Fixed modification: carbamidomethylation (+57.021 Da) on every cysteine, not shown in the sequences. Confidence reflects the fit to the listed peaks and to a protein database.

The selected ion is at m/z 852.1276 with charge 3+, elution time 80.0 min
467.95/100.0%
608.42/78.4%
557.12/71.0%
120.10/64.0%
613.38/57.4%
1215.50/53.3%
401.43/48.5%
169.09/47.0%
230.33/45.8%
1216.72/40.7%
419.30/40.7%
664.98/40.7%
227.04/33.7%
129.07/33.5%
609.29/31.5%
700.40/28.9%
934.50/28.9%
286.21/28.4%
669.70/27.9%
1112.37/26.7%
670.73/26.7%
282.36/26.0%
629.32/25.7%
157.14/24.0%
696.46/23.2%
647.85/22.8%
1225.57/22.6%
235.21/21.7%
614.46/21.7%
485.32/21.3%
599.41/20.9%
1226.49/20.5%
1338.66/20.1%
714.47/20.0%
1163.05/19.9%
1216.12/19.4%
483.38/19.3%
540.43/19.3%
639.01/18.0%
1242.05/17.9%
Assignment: KGSQECFQFILPALPHAIDLLR with an M+1 precursor, very likely, 90%
Modifications: only the fixed ones
Monoisotopic mass: 2552.3573 Da
Explained intensity: 62%
Backbone bonds with an ion: 8 of 21
Protein: Gephyrin (Gphn, Q8BUV3)
Position in protein: 149-170
Observed mass: 2553.361 Da (M+1 peak)
Residues whose order the peaks leave open: K1-Q8, P12-L14, P15-H16, I18-D19, L20-R22
What each peak is: 467.95 is y8^2; 608.42 is y11^2; 557.12 is b9^2; 120.10 is Imm-F; 613.38 is b10^2; 1215.50 is y11; 401.43 is y3; 169.09 is b2-NH3; 419.30 is b7^2 or y7^2; 664.98 is y12^2; 700.40 is y6; 934.50 is y8; 1112.37 is b9; 629.32 is y5; 157.14 is y1-H2O; 1225.57 is b10; 599.41 is y11-H2O^2; 1226.49 is b10 13C; 1338.66 is b11; 483.38 is b8^2

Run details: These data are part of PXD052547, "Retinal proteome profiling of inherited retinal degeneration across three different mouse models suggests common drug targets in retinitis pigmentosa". Sample origin: Mus musculus. The sample: material: retina; genotype: RhoP23H/WT heterozygous; health: retinitis pigmentosa model (autosomal dominant). Digest: trypsin. Fragmentation was carried out by HCD, with Orbitrap Fusion Lumos as the instrument. Fragment tolerance: 0.5 m/z.